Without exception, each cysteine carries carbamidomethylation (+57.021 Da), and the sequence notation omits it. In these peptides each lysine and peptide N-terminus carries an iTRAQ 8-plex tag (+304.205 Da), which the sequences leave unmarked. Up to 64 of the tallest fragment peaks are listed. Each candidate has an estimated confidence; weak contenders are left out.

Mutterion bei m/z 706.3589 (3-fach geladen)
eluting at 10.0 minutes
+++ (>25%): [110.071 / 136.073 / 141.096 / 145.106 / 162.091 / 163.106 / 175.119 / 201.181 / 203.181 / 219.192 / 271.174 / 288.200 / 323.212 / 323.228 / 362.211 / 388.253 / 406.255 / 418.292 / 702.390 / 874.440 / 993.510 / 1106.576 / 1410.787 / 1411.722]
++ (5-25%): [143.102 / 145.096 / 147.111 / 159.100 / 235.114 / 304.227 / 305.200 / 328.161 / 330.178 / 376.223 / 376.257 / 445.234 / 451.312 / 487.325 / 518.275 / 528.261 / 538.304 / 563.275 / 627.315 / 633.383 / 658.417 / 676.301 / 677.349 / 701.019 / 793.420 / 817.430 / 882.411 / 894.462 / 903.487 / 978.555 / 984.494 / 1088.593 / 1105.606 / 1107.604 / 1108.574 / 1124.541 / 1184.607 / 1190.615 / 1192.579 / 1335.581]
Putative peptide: TVQCEALHGDISQAQR
Match confidence: confident
Close rivals: nothing close
Elemental formula: C80[13C]7H145N28[15N]O30S
Monoisotopic mass: 2116.0638 Da
Precursor error: -4.2 ppm
Bonds covered: 9 of 15
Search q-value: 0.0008
Neutral mass: 2116.055 Da
Residues the ladder does not order: V2-Q3, E5-A6, I11-Q15
Fragment annotation: 110.07 H immonium | 175.12 y1 | 406.26 b1 | 487.33 b2-H2O | 633.38 b3 | 702.39 y6 | 793.42 b4 | 817.43 y7 | 874.44 y8 | 993.51 b6 | 1106.58 b7

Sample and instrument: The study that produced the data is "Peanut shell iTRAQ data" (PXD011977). The sample was obtained from Arachis hypogaea. The sample: run type: fraction series; material: shell; extract: high-pH reversed-phase peptide fraction; itraq channels: mixed treatment conditions. Peptides were produced with trypsin as the protease. For these measurements the instrument was TripleTOF 5600.